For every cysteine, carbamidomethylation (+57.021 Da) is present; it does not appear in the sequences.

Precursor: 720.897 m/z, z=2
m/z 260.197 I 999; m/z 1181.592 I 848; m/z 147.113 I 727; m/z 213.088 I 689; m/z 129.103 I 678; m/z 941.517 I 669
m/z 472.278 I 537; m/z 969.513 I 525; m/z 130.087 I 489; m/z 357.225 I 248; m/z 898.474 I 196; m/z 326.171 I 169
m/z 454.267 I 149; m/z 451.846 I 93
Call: LSRPATNASAPDLK 90%
Mods: none
Molecular formula: C61H105N19O21
Theoretical neutral mass: 1439.7732 Da
Matched intensity: 99%
Bond coverage: 5 of 13
Protein match: Microtubule-associated protein (MAP4, A0A3Q2LJQ0)
Residues: 1989-2002
Precursor neutral mass: 1439.779 Da
Marked peaks: 147.113 [y1]; 260.197 [y2]; 472.278 [y4]; 357.225 [b3]; 898.474 [b9]; 969.513 [b10]; 1181.592 [b12]; 129.103 [y1-H2O]; 130.087 [y1-NH3]; 454.267 [y4-H2O]; 941.517 [a10]; 213.088 [internal PD]; 326.171 [internal PDL]

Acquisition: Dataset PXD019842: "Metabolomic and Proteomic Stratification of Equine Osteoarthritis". Sample from Equus caballus. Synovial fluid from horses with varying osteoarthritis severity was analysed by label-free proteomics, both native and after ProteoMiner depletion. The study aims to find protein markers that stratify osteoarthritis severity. Recorded for this sample: material: synovial fluid; extract: ProteoMiner depleted. For digestion, trypsin was used. The experiment used Q Exactive as its mass spectrometer.